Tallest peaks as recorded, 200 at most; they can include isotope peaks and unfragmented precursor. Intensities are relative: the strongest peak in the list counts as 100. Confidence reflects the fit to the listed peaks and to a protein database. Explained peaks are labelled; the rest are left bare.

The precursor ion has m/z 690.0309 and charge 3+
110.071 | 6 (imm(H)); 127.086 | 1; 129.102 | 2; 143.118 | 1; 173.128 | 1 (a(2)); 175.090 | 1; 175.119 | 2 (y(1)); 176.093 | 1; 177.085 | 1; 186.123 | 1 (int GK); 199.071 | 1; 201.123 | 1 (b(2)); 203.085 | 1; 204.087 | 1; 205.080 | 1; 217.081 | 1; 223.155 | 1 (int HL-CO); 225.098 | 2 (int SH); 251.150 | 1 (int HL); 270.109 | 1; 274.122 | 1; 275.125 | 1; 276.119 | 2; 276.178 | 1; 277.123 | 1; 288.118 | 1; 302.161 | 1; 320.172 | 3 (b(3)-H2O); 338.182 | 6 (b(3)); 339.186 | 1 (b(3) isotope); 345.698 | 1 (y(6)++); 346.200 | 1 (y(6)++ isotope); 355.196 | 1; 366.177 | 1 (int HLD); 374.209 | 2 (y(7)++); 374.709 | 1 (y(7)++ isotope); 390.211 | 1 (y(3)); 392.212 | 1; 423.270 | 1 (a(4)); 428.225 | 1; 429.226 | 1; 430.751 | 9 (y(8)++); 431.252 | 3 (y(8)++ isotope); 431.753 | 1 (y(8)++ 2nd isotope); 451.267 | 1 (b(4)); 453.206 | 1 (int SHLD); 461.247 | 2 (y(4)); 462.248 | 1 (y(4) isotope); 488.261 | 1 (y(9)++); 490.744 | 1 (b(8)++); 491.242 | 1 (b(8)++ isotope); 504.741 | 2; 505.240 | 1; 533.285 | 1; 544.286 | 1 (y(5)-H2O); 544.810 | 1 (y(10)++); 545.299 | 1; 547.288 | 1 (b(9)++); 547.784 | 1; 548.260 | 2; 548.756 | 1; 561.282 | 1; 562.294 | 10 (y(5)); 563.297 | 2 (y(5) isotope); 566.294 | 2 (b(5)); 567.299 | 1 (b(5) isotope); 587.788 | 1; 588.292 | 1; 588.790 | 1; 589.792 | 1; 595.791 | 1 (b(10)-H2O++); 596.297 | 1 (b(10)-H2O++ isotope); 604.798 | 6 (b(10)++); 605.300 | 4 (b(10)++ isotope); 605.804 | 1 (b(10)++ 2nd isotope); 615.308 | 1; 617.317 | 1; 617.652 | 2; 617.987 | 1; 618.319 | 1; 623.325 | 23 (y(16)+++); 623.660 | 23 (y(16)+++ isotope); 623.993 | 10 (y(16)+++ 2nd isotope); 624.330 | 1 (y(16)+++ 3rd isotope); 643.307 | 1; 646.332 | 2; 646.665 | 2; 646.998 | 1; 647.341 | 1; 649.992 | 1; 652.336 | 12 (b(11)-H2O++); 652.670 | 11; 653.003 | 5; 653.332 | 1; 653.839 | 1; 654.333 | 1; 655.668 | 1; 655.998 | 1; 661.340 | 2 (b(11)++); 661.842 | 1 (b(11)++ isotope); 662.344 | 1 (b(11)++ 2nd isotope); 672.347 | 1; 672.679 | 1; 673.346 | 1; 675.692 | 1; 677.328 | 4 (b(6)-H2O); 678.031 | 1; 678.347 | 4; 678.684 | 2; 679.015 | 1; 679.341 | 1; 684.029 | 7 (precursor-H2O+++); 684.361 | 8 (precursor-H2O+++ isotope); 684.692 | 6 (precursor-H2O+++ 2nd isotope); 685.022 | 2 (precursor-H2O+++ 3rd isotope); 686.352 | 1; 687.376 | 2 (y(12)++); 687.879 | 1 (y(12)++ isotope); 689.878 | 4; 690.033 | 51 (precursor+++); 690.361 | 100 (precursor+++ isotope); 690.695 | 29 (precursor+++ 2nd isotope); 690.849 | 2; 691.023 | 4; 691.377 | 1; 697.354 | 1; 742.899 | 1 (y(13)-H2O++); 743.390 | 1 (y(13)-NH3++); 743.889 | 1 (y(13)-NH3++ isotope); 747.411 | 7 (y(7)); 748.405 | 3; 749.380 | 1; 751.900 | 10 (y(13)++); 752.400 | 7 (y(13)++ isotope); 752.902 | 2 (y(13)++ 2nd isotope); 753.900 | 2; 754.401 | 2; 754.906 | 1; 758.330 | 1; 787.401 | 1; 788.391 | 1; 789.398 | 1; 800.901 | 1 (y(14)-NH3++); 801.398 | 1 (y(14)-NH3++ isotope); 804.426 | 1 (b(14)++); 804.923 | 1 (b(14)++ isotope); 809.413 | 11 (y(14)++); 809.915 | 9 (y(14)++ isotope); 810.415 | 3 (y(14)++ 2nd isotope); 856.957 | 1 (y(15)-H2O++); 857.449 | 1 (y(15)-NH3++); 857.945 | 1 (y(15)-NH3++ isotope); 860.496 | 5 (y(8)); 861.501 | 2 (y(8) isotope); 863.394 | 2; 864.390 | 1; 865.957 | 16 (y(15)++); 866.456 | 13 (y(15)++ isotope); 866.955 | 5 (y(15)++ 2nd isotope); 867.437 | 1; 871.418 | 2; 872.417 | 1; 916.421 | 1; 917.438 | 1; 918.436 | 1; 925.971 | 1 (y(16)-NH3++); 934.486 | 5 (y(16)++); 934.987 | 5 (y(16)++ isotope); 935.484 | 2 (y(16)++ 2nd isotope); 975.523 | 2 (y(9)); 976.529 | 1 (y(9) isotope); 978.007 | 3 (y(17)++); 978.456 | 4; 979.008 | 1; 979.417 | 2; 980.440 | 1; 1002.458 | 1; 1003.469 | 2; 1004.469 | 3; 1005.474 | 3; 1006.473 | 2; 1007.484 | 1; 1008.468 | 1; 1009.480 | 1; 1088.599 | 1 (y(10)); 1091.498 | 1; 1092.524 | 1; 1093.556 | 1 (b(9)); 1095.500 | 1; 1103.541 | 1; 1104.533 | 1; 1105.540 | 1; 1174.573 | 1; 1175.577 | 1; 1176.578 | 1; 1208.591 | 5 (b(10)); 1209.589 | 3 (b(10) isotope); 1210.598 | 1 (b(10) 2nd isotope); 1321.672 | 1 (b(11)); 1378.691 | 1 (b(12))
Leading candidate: LSHLDERELDLGKTANTR
P(correct): 99%
Modifications: none
Monoisotopic mass: 2067.0709 Da
Precursor error: -0.0 ppm
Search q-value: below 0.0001
Species: Akkermansia muciniphila
Precursor neutral mass: 2067.071 Da

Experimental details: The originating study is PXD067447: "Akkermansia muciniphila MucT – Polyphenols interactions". Source species: Akkermansia muciniphila ATCC BAA-835. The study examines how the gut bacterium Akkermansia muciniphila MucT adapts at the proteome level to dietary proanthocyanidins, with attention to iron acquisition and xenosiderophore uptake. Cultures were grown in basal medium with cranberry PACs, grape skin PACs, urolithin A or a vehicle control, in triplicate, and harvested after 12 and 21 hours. Sample details: strain: MucT (ATCC BAA-835); material: cells; medium: basal medium; treatment: vehicle control; time: 21 h. Proteins were cut into peptides with trypsin. Spectra were recorded on Orbitrap Exploris 480 using HCD fragmentation.